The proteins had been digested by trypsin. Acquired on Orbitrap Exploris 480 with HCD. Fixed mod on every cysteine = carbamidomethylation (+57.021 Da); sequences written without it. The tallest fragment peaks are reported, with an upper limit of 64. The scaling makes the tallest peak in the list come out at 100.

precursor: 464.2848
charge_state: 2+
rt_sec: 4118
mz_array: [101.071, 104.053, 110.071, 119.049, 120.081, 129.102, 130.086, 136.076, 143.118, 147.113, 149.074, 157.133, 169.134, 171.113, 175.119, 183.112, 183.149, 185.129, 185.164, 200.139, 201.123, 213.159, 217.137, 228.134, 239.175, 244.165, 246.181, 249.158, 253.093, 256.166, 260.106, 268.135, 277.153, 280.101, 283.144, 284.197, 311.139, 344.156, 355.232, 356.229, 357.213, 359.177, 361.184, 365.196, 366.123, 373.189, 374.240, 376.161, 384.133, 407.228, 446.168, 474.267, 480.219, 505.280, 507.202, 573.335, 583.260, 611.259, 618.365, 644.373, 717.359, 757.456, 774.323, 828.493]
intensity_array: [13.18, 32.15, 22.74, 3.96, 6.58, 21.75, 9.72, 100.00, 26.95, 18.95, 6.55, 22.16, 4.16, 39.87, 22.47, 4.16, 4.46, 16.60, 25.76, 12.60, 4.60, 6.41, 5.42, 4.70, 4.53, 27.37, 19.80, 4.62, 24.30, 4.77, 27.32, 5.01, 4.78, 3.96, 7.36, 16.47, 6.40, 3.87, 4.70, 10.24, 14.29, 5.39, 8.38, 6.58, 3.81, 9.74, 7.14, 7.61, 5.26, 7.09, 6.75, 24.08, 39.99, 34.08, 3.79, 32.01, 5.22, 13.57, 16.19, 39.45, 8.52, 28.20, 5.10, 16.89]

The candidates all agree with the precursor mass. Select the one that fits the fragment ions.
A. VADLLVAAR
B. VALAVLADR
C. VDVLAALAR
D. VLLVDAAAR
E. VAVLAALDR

B, sequence VALAVLADR. The number of matched b and y ions is 4 for A, 10 for B, 2 for C, 3 for D and 5 for E.

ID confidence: very strong, 99%
Peak identities: y1 +R = 175.119; y3 +AD = 361.184; y4 +L = 474.267; y5 +V = 573.335; y6 +A = 644.373; y7 +L = 757.456; y8 +A = 828.493; b2 +VA = 171.113; b3 +L = 284.197; b4 +A = 355.232; y3-NH3 = 344.156; a2 = 143.118; int. ALA = 256.166
Probable second peptide in the scan: NIHDMYLMQVK (3+, m/z 464.57): y1 = 147.113; b2 = 228.134; y2 = 246.181; y3 = 374.240; b4 = 480.219; y4 = 505.280; b5 = 611.259; y5 = 618.365; b6 = 774.323